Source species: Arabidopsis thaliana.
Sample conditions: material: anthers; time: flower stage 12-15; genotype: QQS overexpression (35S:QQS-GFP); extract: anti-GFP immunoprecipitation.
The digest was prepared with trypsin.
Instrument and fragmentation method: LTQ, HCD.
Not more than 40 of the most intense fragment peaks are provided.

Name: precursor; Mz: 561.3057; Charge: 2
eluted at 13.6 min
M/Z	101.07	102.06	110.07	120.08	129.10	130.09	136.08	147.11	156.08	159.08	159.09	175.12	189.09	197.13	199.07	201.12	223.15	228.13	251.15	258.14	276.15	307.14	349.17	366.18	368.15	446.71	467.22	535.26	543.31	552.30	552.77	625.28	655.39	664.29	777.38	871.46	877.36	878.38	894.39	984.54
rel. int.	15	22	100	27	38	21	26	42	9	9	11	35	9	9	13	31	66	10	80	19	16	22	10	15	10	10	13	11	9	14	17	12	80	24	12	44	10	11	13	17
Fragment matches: 110.07 -> imm. H, 251.15 -> b(2), 655.39 -> y(6), 223.15 -> a(2), 871.46 -> y(8), 175.12 -> y(1), 984.54 -> y(9), 552.30 -> precursor-H2O++, 467.22 -> b(4)
Rank 1: HLTDPNVAVR
Confidence: 0.99
Modifications: none
Backbone bonds with an ion: 4 of 9
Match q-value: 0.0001
Stretches of unproven order: T3-D4, P5-V9